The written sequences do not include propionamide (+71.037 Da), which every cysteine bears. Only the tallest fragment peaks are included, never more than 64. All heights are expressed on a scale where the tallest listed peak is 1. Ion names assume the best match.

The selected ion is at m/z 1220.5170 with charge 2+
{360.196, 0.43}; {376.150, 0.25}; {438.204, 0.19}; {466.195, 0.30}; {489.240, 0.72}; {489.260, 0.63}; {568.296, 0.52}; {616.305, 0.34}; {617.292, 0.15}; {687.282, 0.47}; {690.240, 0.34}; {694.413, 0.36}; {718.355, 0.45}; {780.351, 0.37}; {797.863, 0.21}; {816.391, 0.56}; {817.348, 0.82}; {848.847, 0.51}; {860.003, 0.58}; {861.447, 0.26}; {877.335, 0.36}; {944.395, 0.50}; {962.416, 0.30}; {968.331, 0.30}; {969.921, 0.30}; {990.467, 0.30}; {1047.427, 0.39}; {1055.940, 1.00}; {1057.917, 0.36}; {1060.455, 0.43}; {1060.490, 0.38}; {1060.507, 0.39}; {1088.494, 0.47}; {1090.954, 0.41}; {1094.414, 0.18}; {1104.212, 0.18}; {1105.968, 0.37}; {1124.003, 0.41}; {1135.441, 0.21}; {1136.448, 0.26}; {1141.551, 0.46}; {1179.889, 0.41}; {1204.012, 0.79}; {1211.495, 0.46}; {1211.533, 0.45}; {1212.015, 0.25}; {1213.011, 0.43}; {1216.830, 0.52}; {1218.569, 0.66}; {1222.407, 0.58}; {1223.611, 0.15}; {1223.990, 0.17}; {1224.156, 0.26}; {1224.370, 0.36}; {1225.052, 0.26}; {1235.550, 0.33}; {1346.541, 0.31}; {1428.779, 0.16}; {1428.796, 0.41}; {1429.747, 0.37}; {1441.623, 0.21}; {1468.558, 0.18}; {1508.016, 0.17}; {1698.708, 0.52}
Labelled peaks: 360.196 y3 +NAR; 489.240 y4 +E; 617.292 y5 +Q; 1088.494 y9; 1235.550 y10 +M(ox); 848.847 y14^2+; 969.921 y16^2+ +LE; 1055.940 y18^2+ +GD; 962.416 b9; 1346.541 y11-18; 1047.427 y18-17^2+; 944.395 b9-18; 1211.495 prec-18^2+; 1212.015 prec-17^2+
ID: ETVGDLEAM(ox)NEM(ox)NDELQENAR [good]
Modifications: oxidation on M9 and oxidation on M12
Elemental formula: C95H154N28O43S2
Error: +1.2 ppm
Explained intensity: 25%
Backbone bonds with an ion: 9 of 20
From protein: Dynactin subunit 1 (DCTN1, Q14203)
Location: 459-479
Organism: Homo sapiens
Measured neutral mass: 2439.019 Da
Residues the ladder does not order: E1-V3, G4-D5, L6-E7, A8-M9, N10-E11, N13-L16, N19-R21

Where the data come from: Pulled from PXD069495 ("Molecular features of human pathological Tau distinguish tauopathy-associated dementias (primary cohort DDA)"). The material is from Homo sapiens. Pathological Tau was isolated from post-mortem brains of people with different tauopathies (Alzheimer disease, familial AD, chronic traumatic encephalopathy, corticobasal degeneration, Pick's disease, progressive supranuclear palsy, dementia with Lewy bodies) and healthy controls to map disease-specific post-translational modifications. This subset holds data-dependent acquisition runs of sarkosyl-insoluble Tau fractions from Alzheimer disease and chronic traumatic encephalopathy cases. Sample details: material: cerebral cortex; clinical group: chronic traumatic encephalopathy; extract: sarkosyl-insoluble fraction. Digest: trypsin. These spectra were measured on timsTOF Pro.